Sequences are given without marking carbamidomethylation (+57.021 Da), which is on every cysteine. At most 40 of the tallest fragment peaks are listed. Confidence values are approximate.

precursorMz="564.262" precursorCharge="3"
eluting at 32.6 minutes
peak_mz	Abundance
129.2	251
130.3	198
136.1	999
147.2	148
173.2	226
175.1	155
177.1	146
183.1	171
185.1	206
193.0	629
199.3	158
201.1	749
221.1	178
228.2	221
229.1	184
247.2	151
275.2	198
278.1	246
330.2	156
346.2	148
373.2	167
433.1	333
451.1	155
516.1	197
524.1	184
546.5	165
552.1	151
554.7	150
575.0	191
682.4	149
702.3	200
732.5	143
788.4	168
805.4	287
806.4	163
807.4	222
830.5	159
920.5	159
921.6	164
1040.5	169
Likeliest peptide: GYGFVQYANEESAQK
Confidence in the match: 0.99
Close rivals: n/a
Mods: none; Calculated monoisotopic mass: 1689.7635 Da; Share of listed intensity explained: 36%; Backbone bonds with an ion: 7 of 14; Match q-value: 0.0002; Taxon: Arabidopsis thaliana; Measured neutral mass: 1689.764 Da
Peak labels:
136.1 → Imm-Y
147.2 → y1
193.0 → a2
221.1 → b2
275.2 → y2
278.1 → b3
346.2 → y3
433.1 → y4
805.4 → y7
806.4 → y7 M+1

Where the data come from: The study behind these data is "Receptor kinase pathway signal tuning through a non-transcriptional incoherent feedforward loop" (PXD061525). The sample comes from Arabidopsis thaliana. Conditions of this sample: treatment: mock; material: seedlings; time: 2 h treatment; extract: anti-GFP immunoprecipitate, MAKR5 gel band 60-100 kDa. Digestion was done with trypsin. MS/MS acquired on Orbitrap Fusion. Low-resolution MS/MS; allow 0.5 m/z on fragment masses.